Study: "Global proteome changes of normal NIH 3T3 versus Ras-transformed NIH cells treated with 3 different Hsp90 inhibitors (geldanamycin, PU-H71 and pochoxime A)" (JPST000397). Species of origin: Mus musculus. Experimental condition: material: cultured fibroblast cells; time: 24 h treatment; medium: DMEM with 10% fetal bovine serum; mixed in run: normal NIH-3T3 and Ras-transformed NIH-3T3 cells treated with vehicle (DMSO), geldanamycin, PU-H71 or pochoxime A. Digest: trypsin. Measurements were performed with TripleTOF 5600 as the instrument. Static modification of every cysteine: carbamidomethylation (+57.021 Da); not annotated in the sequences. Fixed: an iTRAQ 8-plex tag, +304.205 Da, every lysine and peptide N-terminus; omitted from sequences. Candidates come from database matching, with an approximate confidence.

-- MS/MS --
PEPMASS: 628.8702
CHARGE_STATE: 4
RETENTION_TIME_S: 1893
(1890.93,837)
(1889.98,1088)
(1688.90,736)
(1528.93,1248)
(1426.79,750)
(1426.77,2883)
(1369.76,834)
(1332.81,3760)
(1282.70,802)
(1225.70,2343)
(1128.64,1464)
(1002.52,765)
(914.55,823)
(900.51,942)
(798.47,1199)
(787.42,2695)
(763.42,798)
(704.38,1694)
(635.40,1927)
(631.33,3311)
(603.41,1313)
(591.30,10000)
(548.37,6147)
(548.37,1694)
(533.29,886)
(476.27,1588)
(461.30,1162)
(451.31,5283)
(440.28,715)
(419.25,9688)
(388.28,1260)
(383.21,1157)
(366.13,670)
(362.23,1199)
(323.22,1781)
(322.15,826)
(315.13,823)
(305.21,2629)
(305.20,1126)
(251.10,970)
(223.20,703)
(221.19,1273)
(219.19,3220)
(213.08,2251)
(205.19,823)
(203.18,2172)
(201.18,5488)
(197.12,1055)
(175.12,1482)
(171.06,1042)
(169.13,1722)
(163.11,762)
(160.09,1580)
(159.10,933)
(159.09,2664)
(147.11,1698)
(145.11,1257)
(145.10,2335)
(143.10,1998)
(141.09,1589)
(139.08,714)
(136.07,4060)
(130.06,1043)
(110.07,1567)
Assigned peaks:
451.31,y1+
548.37,y2+
635.40,y3+
798.47,y4+
419.25,b1+
631.33,b3+
787.42,b5+
900.51,b6+
1332.81,b7+
1528.93,b9+
383.21,int. PVW
603.41,int. GLK
914.55,int. PDVGLK
159.09,imm W
Best candidate: NPDVGLKPVWYSPK, 99%
Formula: C97[13C]21H186N27[15N]3O29
Calculated mass: 2511.4618 Da
Share of listed intensity explained: 34%
Bonds covered: 10 of 13
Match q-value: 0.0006
Species: Mus musculus
Neutral mass: 2511.452 Da